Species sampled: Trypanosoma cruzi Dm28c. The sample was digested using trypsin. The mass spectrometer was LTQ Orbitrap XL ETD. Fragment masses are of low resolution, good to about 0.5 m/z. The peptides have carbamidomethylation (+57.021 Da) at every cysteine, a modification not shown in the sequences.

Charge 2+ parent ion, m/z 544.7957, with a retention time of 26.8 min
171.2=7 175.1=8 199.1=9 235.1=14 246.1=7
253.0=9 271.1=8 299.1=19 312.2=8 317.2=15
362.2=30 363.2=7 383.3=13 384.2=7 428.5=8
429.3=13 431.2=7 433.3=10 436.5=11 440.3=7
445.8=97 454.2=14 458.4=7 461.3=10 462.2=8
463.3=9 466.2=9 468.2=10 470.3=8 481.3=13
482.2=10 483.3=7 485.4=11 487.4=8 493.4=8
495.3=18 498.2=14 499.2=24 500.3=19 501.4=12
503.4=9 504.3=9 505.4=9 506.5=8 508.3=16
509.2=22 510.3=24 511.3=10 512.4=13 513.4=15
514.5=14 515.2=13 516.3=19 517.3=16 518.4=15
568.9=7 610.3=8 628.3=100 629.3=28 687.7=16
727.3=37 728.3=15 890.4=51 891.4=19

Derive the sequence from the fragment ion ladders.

The precursor at m/z 544.7957, charge 2+, has a neutral mass of 1087.577 Da.

y series, read from the C-terminus, beginning at water plus a proton (19.018):
y1 175.1: +156.1 = R
y2 312.2: +137.1 = H
y3 383.3: +71.1 = A
y4 454.2: +70.9 = A
y6 628.3: +174.1 = a gap consistent with S + S
y7 727.3: +99.0 = V
y8 890.4: +163.1 = Y
The gap from the last y ion to the whole peptide (MH+) is 198.2, which corresponds to a gap that fits P + T, or V + V (order open)

b series read N-terminus first; origin at a proton (1.007):
b2 199.1: +198.1 = a gap that fits P + T, or V + V (order open)
b3 362.2: +163.1 = Y
b4 461.3: +99.1 = V

Together the steps give <gap 198.1>YV<gap 174.1>AAHR, with each open stretch written as its mass.

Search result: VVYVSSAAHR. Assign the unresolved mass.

- VV: calculated 198.137, observed 198.1
- SS: calculated 174.064, observed 174.1
Calculated mass 1087.577 Da; observed 1087.577 Da.

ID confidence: 99%
Fragment matches:
- y1, 175.1
- y2, 312.2
- y3, 383.3
- y4, 454.2
- y5^2+, 271.1
- y6, 628.3
- y7, 727.3
- y8, 890.4
- y8^2+, 445.8
- y9^2+, 495.3
- b2, 199.1
- b3, 362.2
- b4, 461.3
- y6-18, 610.3
- a2, 171.2
- a4, 433.3
- b3 isotope, 363.2
- y6 isotope, 629.3
- y7 isotope, 728.3
- y8 isotope, 891.4